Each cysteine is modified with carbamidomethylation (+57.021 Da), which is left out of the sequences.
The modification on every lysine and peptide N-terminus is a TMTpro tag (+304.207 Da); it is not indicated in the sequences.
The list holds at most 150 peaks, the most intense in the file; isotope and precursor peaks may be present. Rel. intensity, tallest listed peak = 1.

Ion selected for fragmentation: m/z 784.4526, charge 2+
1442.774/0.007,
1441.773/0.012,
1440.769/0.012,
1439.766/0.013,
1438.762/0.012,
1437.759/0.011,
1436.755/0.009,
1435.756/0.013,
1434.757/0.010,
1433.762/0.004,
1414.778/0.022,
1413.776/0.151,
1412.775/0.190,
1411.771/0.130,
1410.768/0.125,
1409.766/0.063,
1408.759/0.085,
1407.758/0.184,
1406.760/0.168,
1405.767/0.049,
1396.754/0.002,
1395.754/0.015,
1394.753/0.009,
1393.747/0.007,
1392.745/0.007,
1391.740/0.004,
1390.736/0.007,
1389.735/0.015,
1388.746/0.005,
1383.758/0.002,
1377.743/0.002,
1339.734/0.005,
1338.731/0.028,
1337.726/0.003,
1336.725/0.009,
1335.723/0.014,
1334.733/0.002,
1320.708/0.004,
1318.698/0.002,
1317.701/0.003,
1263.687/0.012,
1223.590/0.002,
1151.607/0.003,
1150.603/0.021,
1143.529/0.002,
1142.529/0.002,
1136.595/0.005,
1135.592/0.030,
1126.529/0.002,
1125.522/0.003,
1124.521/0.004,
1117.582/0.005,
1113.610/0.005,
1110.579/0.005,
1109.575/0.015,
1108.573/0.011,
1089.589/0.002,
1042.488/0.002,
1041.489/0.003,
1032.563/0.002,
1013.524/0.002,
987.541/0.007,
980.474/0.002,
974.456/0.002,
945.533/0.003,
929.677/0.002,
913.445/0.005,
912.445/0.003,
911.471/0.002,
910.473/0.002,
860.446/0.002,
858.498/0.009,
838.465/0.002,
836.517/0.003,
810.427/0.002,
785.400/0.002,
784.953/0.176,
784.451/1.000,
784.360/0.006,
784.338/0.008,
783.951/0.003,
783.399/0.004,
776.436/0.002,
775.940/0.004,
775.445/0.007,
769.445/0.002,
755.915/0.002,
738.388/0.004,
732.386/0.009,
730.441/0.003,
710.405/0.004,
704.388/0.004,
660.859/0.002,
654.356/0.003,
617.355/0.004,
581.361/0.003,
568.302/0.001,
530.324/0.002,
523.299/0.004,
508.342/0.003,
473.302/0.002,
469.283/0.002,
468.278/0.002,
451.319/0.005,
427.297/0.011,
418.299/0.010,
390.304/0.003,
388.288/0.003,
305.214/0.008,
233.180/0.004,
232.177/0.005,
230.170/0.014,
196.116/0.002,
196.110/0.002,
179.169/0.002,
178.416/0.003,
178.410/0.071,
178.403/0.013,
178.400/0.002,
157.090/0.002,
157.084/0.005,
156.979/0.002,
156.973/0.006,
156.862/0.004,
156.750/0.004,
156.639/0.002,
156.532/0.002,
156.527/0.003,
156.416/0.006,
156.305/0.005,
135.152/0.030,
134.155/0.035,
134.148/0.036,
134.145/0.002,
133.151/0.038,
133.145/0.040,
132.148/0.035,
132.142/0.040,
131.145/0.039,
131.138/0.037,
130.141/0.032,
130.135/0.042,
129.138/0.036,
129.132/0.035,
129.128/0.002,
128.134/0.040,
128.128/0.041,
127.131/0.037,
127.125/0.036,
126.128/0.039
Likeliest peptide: LYEQLSGK and a sodium ion in place of a proton (+21.982 Da), position not fixed by the fragments
Assignment confidence: uncertain
Close rivals: none found
Measured neutral mass: 1566.891 Da
Interpreted peaks: 784.451 -> precursor(2+) | 784.953 -> precursor(2+)+i | 130.135 -> tag reporter | 128.128 -> tag reporter | 132.142 -> tag reporter | 133.145 -> tag reporter | 128.134 -> tag reporter | 131.145 -> tag reporter | 126.128 -> tag reporter | 133.151 -> tag reporter | 127.131 -> tag reporter | 131.138 -> tag reporter | 129.138 -> tag reporter | 134.148 -> tag reporter | 127.125 -> tag reporter | 129.132 -> tag reporter | 132.148 -> tag reporter | 134.155 -> tag reporter | 130.141 -> tag reporter | 135.152 -> tag reporter | 1150.603 -> y7 | 418.299 -> b1 | 732.386 -> b3 | 305.214 -> whole tag | 775.445 -> precursor-H2O(2+) | 987.541 -> y6 | 1117.582 -> b7 | 451.319 -> y1 | 775.940 -> precursor-H2O(2+)+i | 704.388 -> a3 | 390.304 -> a1 | 836.517 -> y5 | 1151.607 -> y7+i | 581.361 -> b2 | 508.342 -> y2 | 1089.589 -> a7 | 860.446 -> b4 | 134.145 -> tag reporter | 129.128 -> tag reporter | 776.436 -> precursor-H2O(2+)+2i

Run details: Sample source (organism): Homo sapiens. Digestion: trypsin. Spectra were recorded on Orbitrap Fusion Lumos using HCD fragmentation.